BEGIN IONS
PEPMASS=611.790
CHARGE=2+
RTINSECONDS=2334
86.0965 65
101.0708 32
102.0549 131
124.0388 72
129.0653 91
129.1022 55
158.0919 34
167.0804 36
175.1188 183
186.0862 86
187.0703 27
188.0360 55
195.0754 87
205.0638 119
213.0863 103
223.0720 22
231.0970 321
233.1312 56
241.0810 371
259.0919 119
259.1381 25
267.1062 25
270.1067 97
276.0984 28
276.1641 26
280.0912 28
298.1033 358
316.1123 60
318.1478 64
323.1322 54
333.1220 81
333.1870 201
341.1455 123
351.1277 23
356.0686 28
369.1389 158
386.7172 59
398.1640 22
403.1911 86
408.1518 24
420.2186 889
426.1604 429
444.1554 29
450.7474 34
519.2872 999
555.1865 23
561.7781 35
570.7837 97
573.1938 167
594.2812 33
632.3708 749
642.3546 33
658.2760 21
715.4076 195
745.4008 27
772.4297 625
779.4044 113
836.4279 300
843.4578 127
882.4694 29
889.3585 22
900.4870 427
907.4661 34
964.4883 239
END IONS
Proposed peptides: {"EEGAGM[Oxidation]IVSGTR": "confident, 99%"}
Mods: oxidation on M6 | Monoisotopic mass: 1221.5660 Da | Share of listed intensity explained: 84% | Cleavages seen: 10 of 11 | Protein match: UspA domain-containing protein (MEDL_9929, A0A8S3QIJ9) | Protein's organism: Mytilus edulis | Observed mass: 1221.565 Da | Residues the ladder does not order: none
Marked peaks:
86.0965: immonium L/I
101.0708: internal GA-CO
102.0549: a1
129.0653: internal GA
158.0919: y1-NH3
175.1188: y1
186.0862: internal GAG
187.0703: internal EG
205.0638: internal GM[Oxidation]
231.0970: a2
241.0810: b2-H2O
259.0919: b2
259.1381: y2-NH3
276.0984: internal AGM[Oxidation]
276.1641: y2
298.1033: b3-H2O
316.1123: b3
318.1478: internal GM[Oxidation]I
333.1220: internal GAGM[Oxidation]
333.1870: y3
369.1389: b4-H2O
403.1911: y4-NH3
420.2186: y4
426.1604: b5-H2O
519.2872: y5
573.1938: b6-H2O
632.3708: y6
715.4076: y7-CH4SO
772.4297: y8-CH4SO
779.4044: y7
836.4279: y8
900.4870: y10-CH4SO
907.4661: y9
964.4883: y10

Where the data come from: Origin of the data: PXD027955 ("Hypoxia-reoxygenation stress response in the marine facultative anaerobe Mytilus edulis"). The sample was sourced from Mytilus edulis. Digested with trypsin. MS/MS acquired on Q Exactive.